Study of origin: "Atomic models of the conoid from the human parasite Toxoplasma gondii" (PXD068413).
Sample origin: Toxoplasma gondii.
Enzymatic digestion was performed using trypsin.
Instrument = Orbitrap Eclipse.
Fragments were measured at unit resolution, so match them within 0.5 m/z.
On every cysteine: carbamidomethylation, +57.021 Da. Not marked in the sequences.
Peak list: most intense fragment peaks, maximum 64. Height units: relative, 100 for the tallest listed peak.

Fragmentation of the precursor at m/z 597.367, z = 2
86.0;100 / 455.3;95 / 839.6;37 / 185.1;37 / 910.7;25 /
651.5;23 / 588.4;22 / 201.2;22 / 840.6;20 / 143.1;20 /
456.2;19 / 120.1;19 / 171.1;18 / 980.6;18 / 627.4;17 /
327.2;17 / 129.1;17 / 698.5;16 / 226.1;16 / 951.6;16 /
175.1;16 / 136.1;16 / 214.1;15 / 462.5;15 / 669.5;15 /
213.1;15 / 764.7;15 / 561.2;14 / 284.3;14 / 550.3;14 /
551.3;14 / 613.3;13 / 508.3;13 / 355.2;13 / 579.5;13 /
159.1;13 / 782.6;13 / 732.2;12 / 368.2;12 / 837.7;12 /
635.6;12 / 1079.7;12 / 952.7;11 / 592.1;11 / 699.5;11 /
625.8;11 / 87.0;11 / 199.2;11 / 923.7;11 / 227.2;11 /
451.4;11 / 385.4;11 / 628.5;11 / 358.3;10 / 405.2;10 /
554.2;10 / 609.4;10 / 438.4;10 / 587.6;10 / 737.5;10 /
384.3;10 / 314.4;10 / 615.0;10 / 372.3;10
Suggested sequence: GLLAGLTLPPNK (prob. 0.99)
Elemental formula: C55H96N14O15; Share of listed intensity explained: 44%; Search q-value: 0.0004; From protein: ATP-dependent metallopeptidase HflB subfamily protein (TGME49_202630, S8F993); Protein positions: 520-531; Protein's organism: Toxoplasma gondii; Measured neutral mass: 1192.719 Da
Assignments:
86.0 → Imm-L/I
143.1 → a2
171.1 → b2
284.3 → b3
327.2 → a4
355.2 → b4
358.3 → y3
384.3 → a5
438.4 → y4-NH3
455.3 → y4
456.2 → y4 isotope
588.4 → precursor-H2O^2
651.5 → y6-H2O
669.5 → y6
782.6 → y7
839.6 → y8
840.6 → y8 isotope
910.7 → y9